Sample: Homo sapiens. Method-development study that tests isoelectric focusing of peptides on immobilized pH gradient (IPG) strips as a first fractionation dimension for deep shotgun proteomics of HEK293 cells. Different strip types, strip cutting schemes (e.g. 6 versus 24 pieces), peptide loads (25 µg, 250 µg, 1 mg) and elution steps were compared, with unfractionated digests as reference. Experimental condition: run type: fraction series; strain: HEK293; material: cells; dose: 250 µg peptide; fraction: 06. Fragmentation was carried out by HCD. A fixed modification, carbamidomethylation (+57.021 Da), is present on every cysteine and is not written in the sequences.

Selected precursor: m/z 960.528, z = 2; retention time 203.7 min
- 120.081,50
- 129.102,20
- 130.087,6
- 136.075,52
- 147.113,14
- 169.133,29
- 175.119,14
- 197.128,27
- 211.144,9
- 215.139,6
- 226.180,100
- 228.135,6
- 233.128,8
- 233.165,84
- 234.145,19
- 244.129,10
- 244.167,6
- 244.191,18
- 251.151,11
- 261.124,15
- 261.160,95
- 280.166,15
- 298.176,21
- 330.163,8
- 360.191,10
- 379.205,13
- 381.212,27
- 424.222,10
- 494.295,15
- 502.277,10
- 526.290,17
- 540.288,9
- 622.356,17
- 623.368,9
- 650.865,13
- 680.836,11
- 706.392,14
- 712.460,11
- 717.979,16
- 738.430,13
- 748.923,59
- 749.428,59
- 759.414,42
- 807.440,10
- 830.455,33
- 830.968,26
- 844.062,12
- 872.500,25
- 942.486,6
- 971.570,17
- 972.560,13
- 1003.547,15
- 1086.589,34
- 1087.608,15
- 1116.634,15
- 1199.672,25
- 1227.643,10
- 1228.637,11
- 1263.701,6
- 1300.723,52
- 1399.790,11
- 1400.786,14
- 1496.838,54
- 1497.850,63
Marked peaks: y1+ = 147.113; y2+ = 234.145; y3+ = 381.212; y4+ = 494.295; y5+ = 622.356; y6+ = 759.414; y7+ = 872.500; y8+ = 971.570; y9+ = 1086.589; y10+ = 1199.672; y11+ = 1300.723; y11++ = 650.865; y12+ = 1399.790; y13+ = 1496.838; y13++ = 748.923; y14++ = 830.455; b2+ = 261.160; b3+ = 424.222; y1-H2O+ = 129.102; y1-NH3+ = 130.087; a2+ = 233.165; internal PV-CO = 169.133; internal PV = 197.128; internal TL = 215.139; internal YP-CO = 233.128; internal LH = 251.151; internal YP = 261.124; internal PVT-H2O = 280.166; internal PVT = 298.176; internal TLD = 330.163; internal YPV = 360.191; internal LHQ = 379.205; internal PVTLD = 526.290; imm. F = 120.081; imm. Y = 136.075; y13++ iso1 = 749.428; y12+ iso1 = 1400.786; y13+ iso1 = 1497.850
Putative peptide: LFYPVTLDVLHQIFSK
Confidence: 99%
Other possibilities: none found
Explained intensity: 74%; Residues whose order the peaks leave open: L1-F2